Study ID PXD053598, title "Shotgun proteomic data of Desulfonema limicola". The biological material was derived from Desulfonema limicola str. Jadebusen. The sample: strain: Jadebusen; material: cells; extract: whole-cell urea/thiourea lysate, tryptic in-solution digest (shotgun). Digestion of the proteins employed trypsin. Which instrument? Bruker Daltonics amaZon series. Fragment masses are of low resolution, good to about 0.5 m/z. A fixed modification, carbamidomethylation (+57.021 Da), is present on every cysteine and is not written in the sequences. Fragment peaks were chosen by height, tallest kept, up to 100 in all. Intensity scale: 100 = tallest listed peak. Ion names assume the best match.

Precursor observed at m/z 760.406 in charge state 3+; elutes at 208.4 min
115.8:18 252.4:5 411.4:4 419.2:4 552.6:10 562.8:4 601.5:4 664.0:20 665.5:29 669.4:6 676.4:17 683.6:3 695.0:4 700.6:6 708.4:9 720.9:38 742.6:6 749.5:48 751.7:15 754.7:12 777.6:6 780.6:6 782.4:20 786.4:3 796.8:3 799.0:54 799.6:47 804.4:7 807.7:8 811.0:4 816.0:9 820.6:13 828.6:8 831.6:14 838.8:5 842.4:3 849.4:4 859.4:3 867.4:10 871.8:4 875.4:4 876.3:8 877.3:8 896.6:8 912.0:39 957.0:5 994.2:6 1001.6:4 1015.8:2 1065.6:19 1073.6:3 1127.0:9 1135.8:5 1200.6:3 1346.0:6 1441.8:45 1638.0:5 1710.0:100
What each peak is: 562.8 y10^2, 664.0 y12^2, 720.9 y14^2, 749.5 y15^2, 799.0 y16^2, 1710.0 y17, 912.0 y18^2, 782.4 b7, 896.6 b9, 875.4 y8-H2O, 665.5 b6-H2O, 994.2 b20-H2O^2, 754.7 precursor-H2O^3
Rank 1: EVDILIVGGGMAACGTAFEIKK - 90%
PTMs: only the fixed ones; Intensity explained: 50%; Organism: Desulfonema limicola; Observed mass: 2278.196 Da; Residues the ladder does not order: E1-I4, M11-A12, A13-K22